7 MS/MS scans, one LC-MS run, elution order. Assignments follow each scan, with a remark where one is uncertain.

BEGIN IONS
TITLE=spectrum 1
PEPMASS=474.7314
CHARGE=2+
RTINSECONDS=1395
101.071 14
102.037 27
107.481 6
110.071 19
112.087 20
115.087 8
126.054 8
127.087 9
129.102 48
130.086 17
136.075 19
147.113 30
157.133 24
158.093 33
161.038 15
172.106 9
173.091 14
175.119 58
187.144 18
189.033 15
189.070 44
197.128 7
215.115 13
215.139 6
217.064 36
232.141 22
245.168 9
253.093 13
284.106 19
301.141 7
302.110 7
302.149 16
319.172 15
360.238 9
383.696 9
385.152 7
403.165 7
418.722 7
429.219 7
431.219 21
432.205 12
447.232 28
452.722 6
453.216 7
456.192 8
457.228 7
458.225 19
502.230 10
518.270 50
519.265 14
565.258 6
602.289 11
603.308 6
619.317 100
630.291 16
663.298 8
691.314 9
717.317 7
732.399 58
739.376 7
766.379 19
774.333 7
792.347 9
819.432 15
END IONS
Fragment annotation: 175.119 -> y1 +R, 232.141 -> y2 +G, 319.172 -> y3 +S, 447.232 -> y4 +Q, 518.270 -> y5 +A, 619.317 -> y6 +T, 732.399 -> y7 +I, 217.064 -> b2 +M[+15.9949]S[-18.0106], 502.230 -> b5 +ITA, 630.291 -> b6 +Q, 717.317 -> b7 +S, 774.333 -> b8 +G, 158.093 -> y1-17, 215.115 -> y2-17, 429.219 -> y4-18, 602.289 -> y6-17, 189.070 -> a2, 302.149 -> a3, 173.091 -> int(TA), 187.144 -> int(IT-28), 197.128 -> int(IT-18), 215.139 -> int(IT), 101.071 -> Q immonium, 112.087 -> R-17 immonium
Top hit: M[+15.9949]S[-18.0106]ITAQSGR
Conf.: 90%
Calculated monoisotopic mass: 947.4495 Da
Observed mass: 947.448 Da

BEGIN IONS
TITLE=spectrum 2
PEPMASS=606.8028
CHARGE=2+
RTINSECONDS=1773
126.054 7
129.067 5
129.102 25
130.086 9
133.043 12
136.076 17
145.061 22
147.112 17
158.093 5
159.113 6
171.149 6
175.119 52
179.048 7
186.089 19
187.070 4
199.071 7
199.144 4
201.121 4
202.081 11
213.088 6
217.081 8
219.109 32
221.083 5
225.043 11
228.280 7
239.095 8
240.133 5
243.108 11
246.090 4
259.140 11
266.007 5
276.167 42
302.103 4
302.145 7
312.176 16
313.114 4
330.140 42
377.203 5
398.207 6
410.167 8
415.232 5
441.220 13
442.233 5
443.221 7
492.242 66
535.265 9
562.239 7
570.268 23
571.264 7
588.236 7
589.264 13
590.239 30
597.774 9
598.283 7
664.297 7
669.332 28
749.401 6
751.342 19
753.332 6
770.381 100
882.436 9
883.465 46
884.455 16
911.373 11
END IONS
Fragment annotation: 175.119 -> y1 +R, 312.176 -> y2 +H, 441.220 -> y3 +E, 570.268 -> y4 +E, 669.332 -> y5 +V, 770.381 -> y6 +T, 883.465 -> y7 +I, 442.233 -> y7(2+), 145.061 -> b2 +SG, 202.081 -> b3 +G, 330.140 -> b4 +Q, 443.221 -> b5 +I, 158.093 -> y1-17, 313.114 -> b4-17, 302.145 -> a4, 415.232 -> a5, 598.283 -> p-17(2+), 186.089 -> int(GQ), 201.121 -> int(TV), 243.108 -> int(GGQ)
Top hit: SGGQITVEEHR
Conf.: 99%
Calculated monoisotopic mass: 1211.5895 Da
Observed mass: 1211.591 Da

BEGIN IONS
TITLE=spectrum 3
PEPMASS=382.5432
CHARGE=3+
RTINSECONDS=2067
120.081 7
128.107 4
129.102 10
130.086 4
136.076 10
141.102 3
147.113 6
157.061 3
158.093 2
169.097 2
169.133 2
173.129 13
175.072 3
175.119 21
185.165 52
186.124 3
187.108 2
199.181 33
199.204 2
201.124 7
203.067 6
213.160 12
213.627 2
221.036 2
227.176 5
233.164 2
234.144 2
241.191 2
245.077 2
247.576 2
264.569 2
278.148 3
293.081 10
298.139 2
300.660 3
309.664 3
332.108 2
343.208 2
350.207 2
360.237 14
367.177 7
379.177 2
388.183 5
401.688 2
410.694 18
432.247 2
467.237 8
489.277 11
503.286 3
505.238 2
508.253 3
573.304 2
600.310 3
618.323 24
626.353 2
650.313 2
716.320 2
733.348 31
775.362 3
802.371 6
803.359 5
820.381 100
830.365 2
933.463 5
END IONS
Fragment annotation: 175.119 -> y1 +R, 360.237 -> y2 +K[+57.0215], 489.277 -> y3 +E, 618.323 -> y4 +E, 309.664 -> y4(2+), 733.348 -> y5 +D, 367.177 -> y5(2+), 820.381 -> y6 +S, 410.694 -> y6(2+), 933.463 -> y7 +I, 467.237 -> y7(2+), 213.160 -> b2 +VL, 158.093 -> y1-17, 343.208 -> y2-17, 600.310 -> y4-18, 300.660 -> y4-18(2+), 716.320 -> y5-17, 802.371 -> y6-18, 803.359 -> y6-17, 401.688 -> y6-18(2+), 185.165 -> a2, 173.129 -> int(IS-28), 175.072 -> int(SD-28), 199.181 -> int(LI-28), 201.124 -> int(IS), 203.067 -> int(SD), 227.176 -> int(LI), 245.077 -> int(DE), 332.108 -> int(SDE)
Top hit: VLISDEEK[+57.0215]R
Conf.: 75%
Close rivals: something else (confidence 25%)
Observed mass: 1144.608 Da

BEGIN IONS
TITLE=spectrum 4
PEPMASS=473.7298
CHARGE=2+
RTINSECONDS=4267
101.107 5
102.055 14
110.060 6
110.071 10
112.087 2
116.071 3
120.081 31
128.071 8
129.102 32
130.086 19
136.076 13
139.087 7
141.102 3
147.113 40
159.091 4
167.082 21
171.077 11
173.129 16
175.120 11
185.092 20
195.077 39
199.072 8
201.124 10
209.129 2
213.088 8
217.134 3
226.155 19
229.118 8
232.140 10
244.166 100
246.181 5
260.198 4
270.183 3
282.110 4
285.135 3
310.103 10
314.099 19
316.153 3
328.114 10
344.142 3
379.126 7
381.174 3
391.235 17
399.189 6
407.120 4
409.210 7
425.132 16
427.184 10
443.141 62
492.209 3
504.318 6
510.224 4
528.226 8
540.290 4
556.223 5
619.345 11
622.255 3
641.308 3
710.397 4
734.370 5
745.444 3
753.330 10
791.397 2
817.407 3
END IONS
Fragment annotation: 147.113 -> y1 +K, 244.166 -> y2 +P, 391.235 -> y3 +F, 504.318 -> y4 +L, 619.345 -> y5 +D, 734.370 -> y6 +D, 791.397 -> y7 +G, 213.088 -> b2 +[+26.0157]-EG, 328.114 -> b3 +D, 443.141 -> b4 +D, 556.223 -> b5 +L, 129.102 -> y1-18, 130.086 -> y1-17, 226.155 -> y2-18, 195.077 -> b2-18, 310.103 -> b3-18, 425.132 -> b4-18, 128.071 -> a1, 185.092 -> a2, 201.124 -> int(DL-28), 229.118 -> int(DL), 101.107 -> K immonium, 102.055 -> E immonium, 120.081 -> F immonium
Top hit: [+26.0157]-EGDDLFPK
Conf.: 85%
Close rivals: something else (confidence 15%)
Calculated monoisotopic mass: 945.4444 Da
Observed mass: 945.445 Da

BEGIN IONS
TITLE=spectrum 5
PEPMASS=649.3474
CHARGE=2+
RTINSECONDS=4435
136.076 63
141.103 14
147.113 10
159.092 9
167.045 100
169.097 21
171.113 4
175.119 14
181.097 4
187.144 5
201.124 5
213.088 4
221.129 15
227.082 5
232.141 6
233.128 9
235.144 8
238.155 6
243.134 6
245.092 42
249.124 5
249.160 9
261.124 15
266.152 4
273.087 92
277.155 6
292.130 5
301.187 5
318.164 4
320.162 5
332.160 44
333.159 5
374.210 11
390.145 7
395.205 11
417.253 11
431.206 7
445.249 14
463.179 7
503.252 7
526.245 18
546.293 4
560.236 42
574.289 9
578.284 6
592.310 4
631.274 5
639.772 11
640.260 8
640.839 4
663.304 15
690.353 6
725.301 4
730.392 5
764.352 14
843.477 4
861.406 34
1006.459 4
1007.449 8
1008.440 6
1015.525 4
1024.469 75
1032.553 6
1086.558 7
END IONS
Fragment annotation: 175.119 -> y1 +R, 730.392 -> y6, 843.477 -> y7 +L, 1086.558 -> y9 +DQ, 592.310 -> y10(2+) +P
Top hit: LPDQLQNLAER selected as M+1
Conf.: 45%
Close rivals: something else (confidence 55%)
Observed mass: 1296.680 Da (M+1 peak)

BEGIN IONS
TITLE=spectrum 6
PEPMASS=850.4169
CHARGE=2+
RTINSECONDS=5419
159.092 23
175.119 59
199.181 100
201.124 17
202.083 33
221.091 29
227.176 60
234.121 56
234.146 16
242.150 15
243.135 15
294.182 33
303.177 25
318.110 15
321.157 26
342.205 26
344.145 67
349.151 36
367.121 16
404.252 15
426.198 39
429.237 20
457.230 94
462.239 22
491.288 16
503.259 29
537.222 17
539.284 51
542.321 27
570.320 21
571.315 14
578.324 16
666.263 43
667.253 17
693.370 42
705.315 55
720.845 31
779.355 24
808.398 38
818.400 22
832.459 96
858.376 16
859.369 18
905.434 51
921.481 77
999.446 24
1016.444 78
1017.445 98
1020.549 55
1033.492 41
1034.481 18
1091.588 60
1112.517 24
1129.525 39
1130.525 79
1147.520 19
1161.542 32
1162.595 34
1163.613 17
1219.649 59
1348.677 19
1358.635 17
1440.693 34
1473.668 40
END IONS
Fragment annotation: 175.119 -> y1 +R, 303.177 -> y2 +Q, 503.259 -> y4 +AE, 705.315 -> y6 +SD, 818.400 -> y7 +I, 905.434 -> y8 +S, 1033.492 -> y9 +Q, 1161.542 -> y10 +Q, 242.150 -> b2 +QI, 426.198 -> b4 +SN[-17.0265], 539.284 -> b5 +L, 720.845 -> y13-18(2+)
Top hit: QISN[-17.0265]LQQSISDAEQR
Conf.: 65%
Close rivals: QISNLQ[-17.0265]QSISDAEQR (confidence 5%); something else (confidence 30%)
Observed mass: 1698.819 Da

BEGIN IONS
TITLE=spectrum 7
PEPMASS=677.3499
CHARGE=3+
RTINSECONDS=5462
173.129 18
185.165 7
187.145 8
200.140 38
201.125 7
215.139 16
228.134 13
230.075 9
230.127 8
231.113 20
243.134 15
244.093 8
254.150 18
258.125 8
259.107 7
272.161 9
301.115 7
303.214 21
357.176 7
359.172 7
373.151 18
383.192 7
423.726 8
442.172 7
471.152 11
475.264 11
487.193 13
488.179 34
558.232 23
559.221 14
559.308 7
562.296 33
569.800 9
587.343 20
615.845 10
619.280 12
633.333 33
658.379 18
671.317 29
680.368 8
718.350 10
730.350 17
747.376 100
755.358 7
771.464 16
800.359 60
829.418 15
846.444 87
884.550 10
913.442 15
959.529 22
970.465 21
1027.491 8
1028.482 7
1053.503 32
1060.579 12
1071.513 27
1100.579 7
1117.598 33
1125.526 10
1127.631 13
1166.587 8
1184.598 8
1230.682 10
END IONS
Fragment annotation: 303.214 -> y2 +RK, 475.264 -> y4 +GD, 562.296 -> y5 +S, 633.333 -> y6 +A, 747.376 -> y7 +N, 846.444 -> y8 +V, 423.726 -> y8(2+), 959.529 -> y9 +I, 1060.579 -> y10 +T, 1117.598 -> y11 +G, 559.308 -> y11(2+), 1230.682 -> y12 +L, 615.845 -> y12(2+), 800.359 -> b7, 913.442 -> b8 +L, 970.465 -> b9 +G, 1071.513 -> b10 +T, 1184.598 -> b11 +I, 730.350 -> y7-17, 829.418 -> y8-17, 1100.579 -> y11-17, 258.125 -> b2-18, 259.107 -> b2-17, 373.151 -> b3-17, 487.193 -> b4-18, 488.179 -> b4-17, 558.232 -> b5-18, 559.221 -> b5-17, 671.317 -> b6-18, 1053.503 -> b10-18, 1166.587 -> b11-18, 187.145 -> int(TI-28), 215.139 -> int(TI), 254.150 -> int(LGT-18), 272.161 -> int(LGT), 301.115 -> int(NDA), 383.192 -> int(E[-18.0106]LGT)
Top hit: QFNDALE[-18.0106]LGTIVNASGDRK
Conf.: 60%
Close rivals: QFND[-18.0106]ALELGTIVNASGDRK (confidence 5%); something else (confidence 35%)
Observed mass: 2029.028 Da

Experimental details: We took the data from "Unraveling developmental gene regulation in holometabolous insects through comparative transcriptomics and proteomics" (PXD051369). Sample species: Bombyx mori. Peptides were produced with trypsin as the protease. For these measurements the instrument was Orbitrap Exploris 480 and fragmentation was done by HCD.